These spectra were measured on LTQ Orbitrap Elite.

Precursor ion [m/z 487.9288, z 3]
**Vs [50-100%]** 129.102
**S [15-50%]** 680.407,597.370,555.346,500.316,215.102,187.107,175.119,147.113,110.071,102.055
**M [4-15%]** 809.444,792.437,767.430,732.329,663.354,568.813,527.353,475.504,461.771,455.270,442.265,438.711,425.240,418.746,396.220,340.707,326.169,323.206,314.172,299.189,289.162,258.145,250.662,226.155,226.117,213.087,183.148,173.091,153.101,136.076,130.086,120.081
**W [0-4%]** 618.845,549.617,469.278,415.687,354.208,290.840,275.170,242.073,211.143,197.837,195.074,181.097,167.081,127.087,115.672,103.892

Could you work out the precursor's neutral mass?
Using (m/z − 1.00728) × 3, the mass is 1460.765 Da.

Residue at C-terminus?
Lysine, symbol K.

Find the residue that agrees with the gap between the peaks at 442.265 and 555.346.
Measured gap 113.081 versus residue mass 113.084: a match to leucine or isoleucine (L/I).

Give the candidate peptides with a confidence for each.
KVDVLET[Phospho]PPKQK
Assignment confidence: 99%

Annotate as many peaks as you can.
y1	147.11
y2	275.17
y4	500.32
y4++	250.66
y5	597.37
y5++	299.19
b4	442.27
b5	555.35
y1-H2O	129.10
y1-NH3	130.09
y2-NH3	258.15
y6-H3PO4	680.41
y6-H3PO4++	340.71
y7-H3PO4	809.44
y8-H3PO4++	461.77
y10-H3PO4++	568.81
b2-NH3	211.14
b3-NH3	326.17
b4-NH3	425.24
b7-H3PO4	767.43
a5	527.35
precursor-H3PO4+++	455.27
VDV internal	314.17
PPK internal	323.21
PKQ internal	354.21
Imm-E	102.06

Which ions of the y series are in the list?
y1, y2, y4 and y5.

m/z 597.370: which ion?
What appears at m/z 597.370 is y5, namely the last 5 residues (PPKQK), charge 1+.

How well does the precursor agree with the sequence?
The m/z calculates to 487.9286, so the error is +0.4 ppm.

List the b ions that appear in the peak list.
b4 and b5.